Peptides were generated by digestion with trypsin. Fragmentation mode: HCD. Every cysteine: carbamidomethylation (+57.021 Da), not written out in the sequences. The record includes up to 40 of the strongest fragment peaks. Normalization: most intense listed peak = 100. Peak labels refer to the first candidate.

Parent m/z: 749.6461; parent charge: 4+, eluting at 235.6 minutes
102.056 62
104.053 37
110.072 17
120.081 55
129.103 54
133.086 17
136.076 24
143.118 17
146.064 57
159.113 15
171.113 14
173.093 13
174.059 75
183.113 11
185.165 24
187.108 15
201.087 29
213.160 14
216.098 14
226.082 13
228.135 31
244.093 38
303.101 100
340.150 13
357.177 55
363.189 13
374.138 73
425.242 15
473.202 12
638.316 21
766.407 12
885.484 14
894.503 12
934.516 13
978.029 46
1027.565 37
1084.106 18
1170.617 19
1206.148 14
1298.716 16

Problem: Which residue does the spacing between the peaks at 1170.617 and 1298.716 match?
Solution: The gap is 128.099, which matches lysine (K), residue mass 128.095.

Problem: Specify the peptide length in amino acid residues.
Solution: The peptide is 25 residues long.

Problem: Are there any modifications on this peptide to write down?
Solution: Yes, acetylation on the N-terminus.

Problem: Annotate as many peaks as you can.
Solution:
* 363.189 = y3 +SEK
* 638.316 = y5 +FQ
* 766.407 = y6 +K
* 894.503 = y7 +K
* 1170.617 = y9 +FE
* 1298.716 = y10 +K
* 934.516 = y15^2+
* 978.029 = y16^2+ +S
* 1027.565 = y17^2+ +V
* 1084.106 = y18^2+ +L
* 174.059 = b1 +(+42.01)-M
* 303.101 = b2 +E
* 374.138 = b3 +A
* 473.202 = b4 +V
* 129.103 = y1-18
* 173.093 = y3-18^2+
* 146.064 = a1
* 143.118 = internal AV-28
* 159.113 = internal VS-28
* 171.113 = internal AV
* 185.165 = internal VL-28
* 187.108 = internal VS
* 201.087 = internal EA
* 213.160 = internal VL
* 216.098 = internal QS
* 226.082 = internal NE-18
* 228.135 = internal LN
* 244.093 = internal NE
* 357.177 = internal LNE
* 102.056 = E immonium
* 104.053 = M immonium
* 120.081 = F immonium

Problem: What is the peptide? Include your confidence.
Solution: {"(+42.01)-MEAVLNELVSVEDLLKFEKKFQSEK": "confident"}

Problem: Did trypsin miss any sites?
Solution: Missed cleavage count: 3; located after K16, K19 and K20.

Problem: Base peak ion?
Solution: Identity of m/z 303.101: b2 - the first 2 residues (ME), charge 1+.